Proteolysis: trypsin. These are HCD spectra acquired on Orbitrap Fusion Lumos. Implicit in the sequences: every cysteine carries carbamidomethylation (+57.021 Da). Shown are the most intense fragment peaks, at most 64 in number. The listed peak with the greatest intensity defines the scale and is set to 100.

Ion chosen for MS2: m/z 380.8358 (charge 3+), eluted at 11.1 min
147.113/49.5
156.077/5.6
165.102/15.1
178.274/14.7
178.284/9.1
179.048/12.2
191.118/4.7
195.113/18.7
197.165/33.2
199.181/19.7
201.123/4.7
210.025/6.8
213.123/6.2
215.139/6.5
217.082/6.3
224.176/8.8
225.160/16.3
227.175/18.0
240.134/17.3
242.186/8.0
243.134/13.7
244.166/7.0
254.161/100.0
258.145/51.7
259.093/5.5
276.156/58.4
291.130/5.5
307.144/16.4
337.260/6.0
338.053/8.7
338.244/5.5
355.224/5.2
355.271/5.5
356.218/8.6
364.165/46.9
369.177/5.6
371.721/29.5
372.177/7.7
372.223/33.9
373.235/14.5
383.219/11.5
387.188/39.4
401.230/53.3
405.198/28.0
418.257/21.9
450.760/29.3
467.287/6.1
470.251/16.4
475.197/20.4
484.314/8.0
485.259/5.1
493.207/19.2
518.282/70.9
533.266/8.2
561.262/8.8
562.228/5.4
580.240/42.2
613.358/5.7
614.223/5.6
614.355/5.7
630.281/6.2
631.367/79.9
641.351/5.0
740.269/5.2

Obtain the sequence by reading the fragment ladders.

The neutral mass is 1139.486 Da for the 3+ precursor at m/z 380.8358.

The y series goes from the C-terminus, and its starting value is water plus a proton (19.018):
y1 147.113: +128.095 = K
y2 307.144: +160.031 = C(+57.02)
y3 364.165: +57.021 = G
y4 493.207: +129.042 = E
y5 580.240: +87.033 = S
y6 740.269: +160.029 = C(+57.02)
MH+ minus the last y ion: 400.22 = a stretch that the mass alone does not identify

b series read N-terminus first; origin at a proton (1.007):
b2 254.161: +253.154 = a mass that would fit P + R
b3 401.230: +147.069 = F
b4 561.262: +160.032 = C(+57.02)

So far the sequence reads [253.154]FCSEGCK, with masses in place of the unread parts.

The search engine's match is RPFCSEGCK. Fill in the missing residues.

RP accounts for the 253.154 gap (calc. 253.154).
Its calculated mass is 1139.485 Da, and the precursor gives 1139.486.

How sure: 0.99
Identified fragments:
254.161  b2
401.230  b3
147.113  y1
364.165  y3
580.240  y5
475.197  y4-H2O
493.207  y4
307.144  y2
373.235  a3
383.219  b3-H2O
561.262  b4
533.266  a4
630.281  b5-H2O
562.228  y5-H2O
740.269  y6